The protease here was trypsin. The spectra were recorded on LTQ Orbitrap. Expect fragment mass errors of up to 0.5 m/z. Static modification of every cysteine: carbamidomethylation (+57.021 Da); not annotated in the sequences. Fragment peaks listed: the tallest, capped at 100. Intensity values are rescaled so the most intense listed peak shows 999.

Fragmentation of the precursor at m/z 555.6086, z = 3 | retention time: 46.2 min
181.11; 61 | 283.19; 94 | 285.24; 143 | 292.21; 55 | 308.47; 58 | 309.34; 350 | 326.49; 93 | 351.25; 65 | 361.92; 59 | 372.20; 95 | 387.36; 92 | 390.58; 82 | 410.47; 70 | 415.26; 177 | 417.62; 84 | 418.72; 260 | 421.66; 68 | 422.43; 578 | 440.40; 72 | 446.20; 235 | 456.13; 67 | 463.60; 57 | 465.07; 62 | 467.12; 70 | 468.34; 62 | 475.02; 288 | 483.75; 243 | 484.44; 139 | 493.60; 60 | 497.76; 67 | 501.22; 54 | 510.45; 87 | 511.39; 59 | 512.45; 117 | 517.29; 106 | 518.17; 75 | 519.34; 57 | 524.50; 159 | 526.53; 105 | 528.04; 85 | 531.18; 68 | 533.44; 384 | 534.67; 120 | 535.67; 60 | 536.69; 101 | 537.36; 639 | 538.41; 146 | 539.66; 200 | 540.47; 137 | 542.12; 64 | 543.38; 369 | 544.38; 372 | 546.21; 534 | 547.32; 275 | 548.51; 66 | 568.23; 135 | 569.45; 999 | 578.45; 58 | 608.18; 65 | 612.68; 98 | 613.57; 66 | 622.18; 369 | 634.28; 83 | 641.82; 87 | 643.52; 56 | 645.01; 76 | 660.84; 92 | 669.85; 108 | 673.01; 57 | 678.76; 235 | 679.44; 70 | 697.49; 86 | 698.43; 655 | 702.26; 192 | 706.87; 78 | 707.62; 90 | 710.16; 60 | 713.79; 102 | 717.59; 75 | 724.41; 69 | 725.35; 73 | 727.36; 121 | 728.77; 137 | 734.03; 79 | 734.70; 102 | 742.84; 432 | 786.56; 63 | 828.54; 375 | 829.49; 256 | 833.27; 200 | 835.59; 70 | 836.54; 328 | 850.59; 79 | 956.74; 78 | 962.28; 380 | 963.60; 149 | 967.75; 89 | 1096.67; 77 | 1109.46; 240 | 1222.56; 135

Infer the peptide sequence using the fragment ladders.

Neutral precursor mass: 1663.804 Da, from m/z 555.6086 at charge 3+.

y ions read from the C-terminal end; the starting point is water plus a proton (19.018):
y 181.11: +162.09 = a gap, left open
y 309.34: +128.23 = K/Q
y 422.43: +113.09 = L/I
y 569.45: +147.02 = F
y 698.43: +128.98 = E
Gap between the last y ion and the whole peptide (MH+): 966.38 = a gap, left open

Reading the b ions from the N-terminus, with a proton (1.007) as the start:
b 578.45: +577.44 = a gap, left open
b 836.54: +258.09 = maybe E + E
b 1096.67: +260.13 = perhaps E + M, or F + L/I, or L/I + M(+15.99), or P + Y (order unknown)

From b 836.54, y 698.43 and the neutral mass: 130.85 = M

Reading, N- to C-terminus: <gap 577.44><gap 258.09>MEFL(K/Q)<gap 162.09> (unresolved stretches are given as masses). I and L are not distinguished.

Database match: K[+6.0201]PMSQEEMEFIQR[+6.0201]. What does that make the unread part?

Gap 577.44 -> K[+6.0201]PMSQ (577.299)
Gap 258.09 -> EE (258.085)
Gap 162.09 -> R[+6.0201] (162.121)
Whole peptide: calculated 1663.810 Da, measured 1663.804.

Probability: 0.99
Fragment annotation: 181.11 = y1, 285.24 = y4^2, 309.34 = y2, 415.26 = y6^2, 418.72 = b7^2, 422.43 = y3, 484.44 = b8^2, 544.38 = y8^2, 569.45 = y4, 578.45 = b5, 622.18 = b10^2, 698.43 = y5, 717.59 = y11^2, 742.84 = b12^2, 836.54 = b7, 1096.67 = b9